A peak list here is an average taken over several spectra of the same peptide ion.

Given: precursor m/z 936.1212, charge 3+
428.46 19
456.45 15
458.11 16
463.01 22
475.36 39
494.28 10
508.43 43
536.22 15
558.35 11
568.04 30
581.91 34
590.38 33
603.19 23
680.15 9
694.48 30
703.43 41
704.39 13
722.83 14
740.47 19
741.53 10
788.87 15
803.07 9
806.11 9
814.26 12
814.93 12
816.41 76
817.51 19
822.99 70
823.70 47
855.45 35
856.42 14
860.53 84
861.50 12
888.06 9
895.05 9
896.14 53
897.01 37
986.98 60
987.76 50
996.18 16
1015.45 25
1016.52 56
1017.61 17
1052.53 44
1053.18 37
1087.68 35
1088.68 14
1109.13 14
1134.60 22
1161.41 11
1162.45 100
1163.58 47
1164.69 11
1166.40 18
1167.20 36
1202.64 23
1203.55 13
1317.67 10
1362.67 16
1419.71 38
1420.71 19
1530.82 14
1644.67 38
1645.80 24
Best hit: (+229.16)-LLFHDC(+57.02)FPQGC(+57.02)DASILLDNGER
How sure: 99%
Next best: none in contention
PTMs: a TMT 6/10/11-plex tag on the N-terminus, carbamidomethylation on C6 and carbamidomethylation on C11 | Formula: C119[13C]4H189N32[15N]O38S2 | Monoisotopic mass: 2805.3417 Da | Share of listed intensity explained: 70% | Cleavages seen: 14 of 21 | Order taken from the database: L1-L2, F3-H4, P8-Q9, S14-I15, N19-R22
Ions assigned: 428.46 b(5)^2+ or a(2); 456.45 b(2); 475.36 y(4); 508.43 b(6)^2+; 581.91 b(7)^2+; 590.38 y(5); 694.48 b(9)^2+; 703.43 y(6); 704.39 y(6) iso1; 722.83 b(10)^2+; 740.47 b(4); 741.53 b(4) iso1; 803.07 b(11)^2+; 816.41 y(7); 817.51 y(7) iso1; 822.99 y(15)^2+; 855.45 b(5); 856.42 b(5) iso1; 860.53 b(12)^2+; 896.14 b(13)^2+; 996.18 b(15)^2+; 1015.45 b(6); 1016.52 y(9); 1017.61 y(9) iso1; 1052.53 b(16)^2+; 1087.68 y(10); 1088.68 y(10) iso1; 1109.13 b(17)^2+; 1134.60 a(7); 1162.45 b(7); 1163.58 b(7) iso1; 1166.40 b(18)^2+; 1202.64 y(11); 1203.55 y(11) iso1; 1362.67 y(12); 1419.71 y(13); 1420.71 y(13) iso1; 1644.67 y(15); 1645.80 y(15) iso1

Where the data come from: The sample comes from Zea mays. Fragmentation = CID. Expect fragment mass errors of up to 0.5 m/z.